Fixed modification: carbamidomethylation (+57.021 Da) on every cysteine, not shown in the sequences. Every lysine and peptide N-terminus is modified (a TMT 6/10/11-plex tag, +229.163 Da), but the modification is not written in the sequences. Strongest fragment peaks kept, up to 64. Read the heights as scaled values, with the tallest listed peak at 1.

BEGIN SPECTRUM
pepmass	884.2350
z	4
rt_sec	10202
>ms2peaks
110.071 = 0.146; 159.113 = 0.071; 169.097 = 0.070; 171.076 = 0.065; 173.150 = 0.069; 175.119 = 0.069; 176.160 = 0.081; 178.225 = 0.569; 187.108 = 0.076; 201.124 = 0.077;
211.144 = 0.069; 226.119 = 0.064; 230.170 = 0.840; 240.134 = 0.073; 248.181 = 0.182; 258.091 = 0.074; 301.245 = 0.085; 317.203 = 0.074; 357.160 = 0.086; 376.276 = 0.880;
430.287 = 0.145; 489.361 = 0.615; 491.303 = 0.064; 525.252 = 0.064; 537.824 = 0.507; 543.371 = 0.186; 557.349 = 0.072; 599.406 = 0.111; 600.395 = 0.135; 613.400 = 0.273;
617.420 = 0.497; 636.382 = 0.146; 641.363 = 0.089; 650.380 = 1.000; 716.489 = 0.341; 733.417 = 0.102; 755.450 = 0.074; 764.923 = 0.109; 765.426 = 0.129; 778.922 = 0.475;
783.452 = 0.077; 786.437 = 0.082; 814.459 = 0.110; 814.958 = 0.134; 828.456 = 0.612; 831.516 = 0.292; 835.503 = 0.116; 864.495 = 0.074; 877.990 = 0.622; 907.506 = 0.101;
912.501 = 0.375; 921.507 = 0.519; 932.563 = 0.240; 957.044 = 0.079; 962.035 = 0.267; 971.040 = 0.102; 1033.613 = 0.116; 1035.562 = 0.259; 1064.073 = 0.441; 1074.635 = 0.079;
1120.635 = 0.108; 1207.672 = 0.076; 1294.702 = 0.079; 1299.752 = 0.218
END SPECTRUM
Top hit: VVECKPQPCVVSVEGLSSSTTDVQLK, 99%
PTMs: only the fixed ones
Calculated monoisotopic mass: 3532.9089 Da
Intensity explained: 75%
Bond coverage: 20 of 25
From protein: RNA-binding protein 33 (Rbm33, Q9CXK9)
Neutral mass: 3532.911 Da
Assigned peaks:
  159.113 internal VS-CO
  169.097 internal VS-H2O
  187.108 internal VS
  201.124 internal LS
  226.119 internal PQ
  230.170 intact tag
  258.091 internal PC
  301.245 a1
  357.160 internal PCV
  376.276 y1
  489.361 y2
  537.824 b5²⁺
  557.349 b3
  599.406 y3-H2O
  600.395 y3-NH3
  617.420 y3
  650.380 b7²⁺
  716.489 y4
  778.922 b9²⁺
  828.456 b10²⁺
  831.516 y5
  877.990 b11²⁺
  912.501 b12-H2O²⁺
  921.507 b12²⁺
  932.563 y6
  962.035 b13-H2O²⁺
  971.040 b13²⁺
  1033.613 y7
  1035.562 b14²⁺
  1064.073 b15²⁺
  1074.635 b5
  1120.635 y8
  1207.672 y9
  1294.702 y10
  1299.752 b7

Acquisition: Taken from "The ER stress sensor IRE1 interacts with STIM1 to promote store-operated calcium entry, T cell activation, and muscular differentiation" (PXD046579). The analysed material came from Mus musculus. Phosphoproteomic comparison of IRE1 knockout mouse embryonic fibroblasts with knockout cells re-expressing HA-tagged IRE1, grown in 25 mM glucose medium. Biological replicates of both genotypes were TMT-labelled, pooled and analysed in a single multiplexed run after phosphopeptide enrichment. The digesting enzyme was trypsin. Peptides were fragmented with HCD and the spectra were recorded on Orbitrap Fusion Lumos.